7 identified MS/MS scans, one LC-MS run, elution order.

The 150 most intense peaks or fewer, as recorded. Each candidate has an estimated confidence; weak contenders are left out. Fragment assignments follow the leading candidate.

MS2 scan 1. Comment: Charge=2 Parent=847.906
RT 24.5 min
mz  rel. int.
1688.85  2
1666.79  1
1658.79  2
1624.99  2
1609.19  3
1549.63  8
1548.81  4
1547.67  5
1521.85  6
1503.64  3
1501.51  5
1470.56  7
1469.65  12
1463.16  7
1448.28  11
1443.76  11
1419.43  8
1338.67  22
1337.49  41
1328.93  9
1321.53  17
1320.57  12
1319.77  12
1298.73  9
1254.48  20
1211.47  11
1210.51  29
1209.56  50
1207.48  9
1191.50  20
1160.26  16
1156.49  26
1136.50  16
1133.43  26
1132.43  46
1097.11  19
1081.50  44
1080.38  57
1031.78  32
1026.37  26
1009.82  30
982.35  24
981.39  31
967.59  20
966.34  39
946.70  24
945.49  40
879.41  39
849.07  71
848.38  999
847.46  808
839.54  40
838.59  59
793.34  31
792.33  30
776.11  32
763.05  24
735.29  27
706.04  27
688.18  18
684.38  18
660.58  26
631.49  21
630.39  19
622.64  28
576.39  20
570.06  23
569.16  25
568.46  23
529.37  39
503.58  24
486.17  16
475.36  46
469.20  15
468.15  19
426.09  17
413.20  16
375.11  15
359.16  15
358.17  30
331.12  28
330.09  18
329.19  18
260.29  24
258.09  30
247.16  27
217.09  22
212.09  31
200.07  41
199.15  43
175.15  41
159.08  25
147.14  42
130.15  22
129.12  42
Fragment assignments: 147.14 y1, 260.29 y2, 331.12 y3, 475.36 y5, 792.33 y8, 879.41 y9, 966.34 y10, 1080.38 y11, 1209.56 y12, 1337.49 y13, 159.08 b2, 358.17 b4, 486.17 b5, 129.12 y1-18, 1320.57 y13-17, 212.09 b3-18, 468.15 b5-18, 838.59 precursor-18^2, 1081.50 y11+i, 1210.51 y12+i, 1338.67 y13+i
What it could be:
1) ASAQQENSSTCIGSAIK (90%)

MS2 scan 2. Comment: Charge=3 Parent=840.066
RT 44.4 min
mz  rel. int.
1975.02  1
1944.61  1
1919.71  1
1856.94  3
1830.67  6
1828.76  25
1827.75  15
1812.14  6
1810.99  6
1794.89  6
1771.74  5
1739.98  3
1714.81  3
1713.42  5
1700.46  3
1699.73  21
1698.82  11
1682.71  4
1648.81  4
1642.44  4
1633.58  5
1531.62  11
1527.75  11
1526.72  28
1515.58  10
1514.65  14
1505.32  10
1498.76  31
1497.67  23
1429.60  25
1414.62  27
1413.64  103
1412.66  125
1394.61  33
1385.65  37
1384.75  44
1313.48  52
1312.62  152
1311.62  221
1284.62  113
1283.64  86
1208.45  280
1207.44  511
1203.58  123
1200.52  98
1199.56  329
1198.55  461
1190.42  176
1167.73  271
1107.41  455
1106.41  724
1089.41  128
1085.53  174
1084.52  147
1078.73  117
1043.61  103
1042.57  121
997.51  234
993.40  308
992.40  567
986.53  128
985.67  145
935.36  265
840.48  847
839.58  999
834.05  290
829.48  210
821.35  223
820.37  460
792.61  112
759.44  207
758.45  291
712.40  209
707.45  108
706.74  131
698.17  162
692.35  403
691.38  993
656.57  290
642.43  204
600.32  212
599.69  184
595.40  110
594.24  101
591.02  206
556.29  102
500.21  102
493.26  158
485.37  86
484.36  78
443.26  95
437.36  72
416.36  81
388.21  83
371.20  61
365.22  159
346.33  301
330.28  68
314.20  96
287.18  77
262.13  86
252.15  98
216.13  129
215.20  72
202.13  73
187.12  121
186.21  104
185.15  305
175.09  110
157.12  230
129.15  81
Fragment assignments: 175.09 y1, 262.13 y2, 365.22 y3, 493.26 y4, 594.24 y5, 691.38 y6, 346.33 y6^2, 820.37 y7, 935.36 y8, 992.40 y9, 1106.41 y10, 1207.44 y11, 1167.73 y21^2, 185.15 b2, 314.20 b3, 443.26 b4, 556.29 b5, 712.40 b6, 997.51 b9, 1084.52 b10, 1198.55 b11, 599.69 b11^2, 1311.62 b12, 656.57 b12^2, 1412.66 b13, 706.74 b13^2, 1526.72 b14, 792.61 b15^2, 1698.82 b16, 1827.75 b17, 1089.41 y10-17, 1190.42 y11-17, 595.40 y11-18^2, 591.02 b11-18^2, 1394.61 b13-18, 1384.75 a13, 1498.76 a14, 157.12 a2 or y1-18, 834.05 precursor-18^3, 692.35 y6+i, 821.35 y7+i, 993.40 y9+i, 1107.41 y10+i, 1199.56 b11+i, 1208.45 y11+i, 1312.62 b12+i, 1413.64 b13+i, 1527.75 b14+i
What it could be:
1) LAEELRVGESNLTNGDEPTQCSR (90%)

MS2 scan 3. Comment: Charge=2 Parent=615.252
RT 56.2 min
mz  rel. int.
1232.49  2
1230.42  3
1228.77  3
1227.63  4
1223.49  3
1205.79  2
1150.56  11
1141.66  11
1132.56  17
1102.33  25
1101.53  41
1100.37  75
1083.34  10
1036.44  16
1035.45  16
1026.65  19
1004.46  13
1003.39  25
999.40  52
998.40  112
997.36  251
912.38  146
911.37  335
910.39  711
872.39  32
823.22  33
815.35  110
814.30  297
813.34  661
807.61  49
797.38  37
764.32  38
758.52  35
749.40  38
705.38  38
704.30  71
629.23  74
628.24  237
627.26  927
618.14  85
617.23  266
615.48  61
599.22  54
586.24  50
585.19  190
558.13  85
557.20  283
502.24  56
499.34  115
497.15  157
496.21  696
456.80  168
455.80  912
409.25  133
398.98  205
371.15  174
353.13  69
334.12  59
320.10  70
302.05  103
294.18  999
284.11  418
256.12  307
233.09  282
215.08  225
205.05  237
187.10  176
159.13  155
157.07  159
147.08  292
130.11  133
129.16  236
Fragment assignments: 147.08 y1, 294.18 y2, 409.25 y3, 496.21 y4, 627.26 y5, 813.34 y6, 910.39 y7, 455.80 y7^2, 997.36 y8, 499.34 y8^2, 1100.37 y9, 233.09 b2, 320.10 b3, 129.16 y1-18, 215.08 b2-18, 302.05 b3-18, 585.19 b5-18, 205.05 a2, 159.13 W immonium, 497.15 y4+i, 586.24 b5-18+i, 628.24 y5+i, 814.30 y6+i, 911.37 y7+i, 998.40 y8+i, 1101.53 y9+i
What it could be:
1) ECSPWMSDFK (90%)

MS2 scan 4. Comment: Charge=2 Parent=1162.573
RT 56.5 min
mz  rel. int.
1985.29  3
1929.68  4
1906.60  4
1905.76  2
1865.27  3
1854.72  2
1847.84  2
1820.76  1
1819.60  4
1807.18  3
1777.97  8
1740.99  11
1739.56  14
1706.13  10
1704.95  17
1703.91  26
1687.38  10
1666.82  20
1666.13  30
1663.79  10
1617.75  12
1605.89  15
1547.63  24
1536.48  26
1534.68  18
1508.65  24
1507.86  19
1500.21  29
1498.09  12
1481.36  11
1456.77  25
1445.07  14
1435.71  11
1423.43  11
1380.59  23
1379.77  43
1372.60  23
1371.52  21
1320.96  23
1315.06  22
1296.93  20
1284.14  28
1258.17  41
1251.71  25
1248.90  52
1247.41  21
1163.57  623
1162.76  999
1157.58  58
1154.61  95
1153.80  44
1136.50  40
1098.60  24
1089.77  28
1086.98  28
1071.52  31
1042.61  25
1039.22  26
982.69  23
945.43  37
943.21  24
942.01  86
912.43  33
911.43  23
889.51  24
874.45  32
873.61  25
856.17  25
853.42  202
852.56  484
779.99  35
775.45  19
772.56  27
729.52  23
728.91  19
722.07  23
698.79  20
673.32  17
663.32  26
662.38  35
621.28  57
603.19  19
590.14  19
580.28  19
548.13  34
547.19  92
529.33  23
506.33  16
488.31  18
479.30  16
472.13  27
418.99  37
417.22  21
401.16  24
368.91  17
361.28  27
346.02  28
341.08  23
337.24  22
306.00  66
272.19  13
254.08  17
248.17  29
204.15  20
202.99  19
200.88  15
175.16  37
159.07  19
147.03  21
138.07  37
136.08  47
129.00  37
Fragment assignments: 147.03 y1, 248.17 y2, 361.28 y3, 547.19 y4, 662.38 y5, 1379.77 y11, 1703.91 y14, 852.56 y14^2, 306.00 b3, 506.33 b5, 621.28 b6, 874.45 b8, 945.43 b9, 1042.61 b10, 1371.52 b13, 1534.68 b14, 129.00 y1-18, 529.33 y4-18, 401.16 b4-18, 488.31 b5-18, 603.19 b6-18, 1153.80 precursor-18^2, 136.08 Y immonium, 159.07 W immonium, 548.13 y4+i, 1372.60 b13+i, 1380.59 y11+i, 1704.95 y14+i
What it could be:
1) AAYLSDPRAPPCEYKDWLTK (90%)

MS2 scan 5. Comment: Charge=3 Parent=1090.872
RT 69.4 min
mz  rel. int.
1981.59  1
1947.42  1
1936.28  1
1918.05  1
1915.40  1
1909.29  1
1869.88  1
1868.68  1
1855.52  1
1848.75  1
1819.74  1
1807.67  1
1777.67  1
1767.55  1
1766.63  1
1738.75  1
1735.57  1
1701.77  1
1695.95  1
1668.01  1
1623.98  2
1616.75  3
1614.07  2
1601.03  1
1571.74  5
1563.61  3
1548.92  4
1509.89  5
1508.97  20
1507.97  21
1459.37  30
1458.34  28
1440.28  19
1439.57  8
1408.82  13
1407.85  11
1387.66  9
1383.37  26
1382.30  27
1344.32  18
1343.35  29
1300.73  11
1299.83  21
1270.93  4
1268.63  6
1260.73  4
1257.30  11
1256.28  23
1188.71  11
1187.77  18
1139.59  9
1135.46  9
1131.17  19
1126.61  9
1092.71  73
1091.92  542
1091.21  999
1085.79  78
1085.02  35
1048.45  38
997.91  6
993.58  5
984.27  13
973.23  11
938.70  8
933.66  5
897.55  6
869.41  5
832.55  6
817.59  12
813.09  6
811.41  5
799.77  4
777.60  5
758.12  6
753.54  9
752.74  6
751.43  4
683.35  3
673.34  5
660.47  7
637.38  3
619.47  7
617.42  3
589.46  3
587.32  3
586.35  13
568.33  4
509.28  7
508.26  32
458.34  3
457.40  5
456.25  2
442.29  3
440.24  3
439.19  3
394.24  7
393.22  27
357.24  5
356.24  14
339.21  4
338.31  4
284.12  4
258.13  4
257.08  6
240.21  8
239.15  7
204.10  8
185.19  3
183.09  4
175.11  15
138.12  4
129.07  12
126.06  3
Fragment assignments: 175.11 y1, 393.22 y3, 508.26 y4, 660.47 y11^2, 817.59 y14^2, 938.70 y16^2, 1187.77 y20^2, 1256.28 y21^2, 1299.83 y22^2, 1343.35 y23^2, 1407.85 y24^2, 1458.34 y25^2, 1507.97 y26^2, 1571.74 y27^2, 1048.45 y27^3, 257.08 b2, 129.07 b2^2, 356.24 b3, 457.40 b4, 586.35 b5, 673.34 b6, 897.55 b8, 1382.30 b24^2, 1439.57 b25^2, 1548.92 b27^2, 1616.75 y14-17, 239.15 b2-18, 240.21 b2-17, 338.31 b3-18, 339.21 b3-17, 439.19 b4-18, 568.33 b5-18, 869.41 a8, 1085.02 precursor-18^3, 394.24 y3+i, 509.28 y4+i, 587.32 b5+i
What it could be:
1) KQVTESSHLEQQLEEANAVRQELDDAFR (99%)

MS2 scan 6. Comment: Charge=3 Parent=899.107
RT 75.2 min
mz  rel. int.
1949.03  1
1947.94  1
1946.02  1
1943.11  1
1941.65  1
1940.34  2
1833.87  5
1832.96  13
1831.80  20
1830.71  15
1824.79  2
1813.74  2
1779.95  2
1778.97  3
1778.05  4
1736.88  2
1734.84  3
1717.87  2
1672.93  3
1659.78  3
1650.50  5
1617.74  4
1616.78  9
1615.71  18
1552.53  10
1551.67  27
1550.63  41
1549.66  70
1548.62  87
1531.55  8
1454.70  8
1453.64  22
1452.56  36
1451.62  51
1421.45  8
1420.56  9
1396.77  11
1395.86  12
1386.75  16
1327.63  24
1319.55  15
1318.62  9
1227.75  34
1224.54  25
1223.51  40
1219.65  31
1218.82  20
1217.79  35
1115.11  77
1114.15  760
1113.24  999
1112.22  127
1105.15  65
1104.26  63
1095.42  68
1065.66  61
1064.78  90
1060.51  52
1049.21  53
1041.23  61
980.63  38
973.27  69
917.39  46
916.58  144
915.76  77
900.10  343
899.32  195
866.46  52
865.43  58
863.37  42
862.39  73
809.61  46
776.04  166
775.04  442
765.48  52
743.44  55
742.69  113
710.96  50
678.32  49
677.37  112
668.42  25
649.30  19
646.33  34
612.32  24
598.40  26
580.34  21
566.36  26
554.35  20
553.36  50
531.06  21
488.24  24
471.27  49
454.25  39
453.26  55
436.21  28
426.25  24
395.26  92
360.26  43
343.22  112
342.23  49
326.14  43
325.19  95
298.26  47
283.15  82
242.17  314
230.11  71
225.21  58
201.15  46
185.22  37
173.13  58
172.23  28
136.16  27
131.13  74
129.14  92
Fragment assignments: 553.36 y4, 668.42 y5, 916.58 y7, 1060.51 y9, 1223.51 y10, 612.32 y10^2, 1451.62 y12, 1548.62 y13, 775.04 y13^2, 1064.78 y19^2, 1113.24 y20^2, 742.69 y20^3, 242.17 b2, 343.22 b3, 471.27 b4, 865.43 b8, 129.14 y1-18, 225.21 b2-17, 325.19 b3-18, 453.26 b4-18, 809.61 b15-18^2, 136.16 Y immonium, 554.35 y4+i, 917.39 y7+i, 1224.54 y10+i, 1452.56 y12+i, 1549.66 y13+i
What it could be:
1) LQTQPPSLPGQPPMYSGTFDCFRK (90%)

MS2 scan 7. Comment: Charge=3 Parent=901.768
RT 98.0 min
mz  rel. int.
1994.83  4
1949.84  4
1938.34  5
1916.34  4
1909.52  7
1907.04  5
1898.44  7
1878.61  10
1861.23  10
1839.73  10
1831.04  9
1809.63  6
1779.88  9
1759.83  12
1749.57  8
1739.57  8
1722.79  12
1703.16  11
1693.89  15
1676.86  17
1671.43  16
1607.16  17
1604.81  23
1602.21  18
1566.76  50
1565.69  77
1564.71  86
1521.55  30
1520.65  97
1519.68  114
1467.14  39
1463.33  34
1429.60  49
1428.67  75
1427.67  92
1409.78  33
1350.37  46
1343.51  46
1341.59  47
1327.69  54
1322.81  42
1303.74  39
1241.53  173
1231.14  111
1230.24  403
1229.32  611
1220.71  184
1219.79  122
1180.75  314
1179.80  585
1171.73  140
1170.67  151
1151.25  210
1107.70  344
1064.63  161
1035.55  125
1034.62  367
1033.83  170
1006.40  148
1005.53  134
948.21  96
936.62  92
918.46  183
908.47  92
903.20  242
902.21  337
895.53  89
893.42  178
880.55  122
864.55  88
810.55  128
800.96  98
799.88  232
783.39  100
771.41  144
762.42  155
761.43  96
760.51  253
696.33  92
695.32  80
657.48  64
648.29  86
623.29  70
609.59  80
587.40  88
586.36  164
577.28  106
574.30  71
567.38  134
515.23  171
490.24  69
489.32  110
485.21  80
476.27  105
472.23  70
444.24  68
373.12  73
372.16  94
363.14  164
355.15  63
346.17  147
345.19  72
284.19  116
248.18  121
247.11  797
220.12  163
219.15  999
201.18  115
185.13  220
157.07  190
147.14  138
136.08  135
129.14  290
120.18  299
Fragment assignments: 147.14 y1, 363.14 y3, 476.27 y4, 577.28 y5, 648.29 y6, 762.42 y7, 893.42 y8, 1241.53 y11, 1427.67 y13, 1564.71 y14, 1005.53 y18^2, 1033.83 y19^2, 1107.70 y20^2, 1151.25 y21^2, 1179.80 y22^2, 1229.32 y23^2, 247.11 b2, 346.17 b3, 129.14 y1-18, 345.19 y3-18, 1409.78 y13-18, 472.23 b5-18, 219.15 a2, 120.18 F immonium, 1428.67 y13+i, 1565.69 y14+i
What it could be:
1) FVVGSFGTCLQHSVSNFMNATLSEK (90%)

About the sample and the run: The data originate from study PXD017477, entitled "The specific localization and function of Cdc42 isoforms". Source species: Homo sapiens. Sample details: strain: HEK; material: cell lysate; extract: GFP-Trap immunoprecipitation, on-bead trypsin/LysC digest; time: 2 days after transfection. Enzymatic digestion was performed using trypsin. MS/MS on Orbitrap Fusion, fragmentation by HCD. Low-resolution MS/MS; allow 0.5 m/z on fragment masses.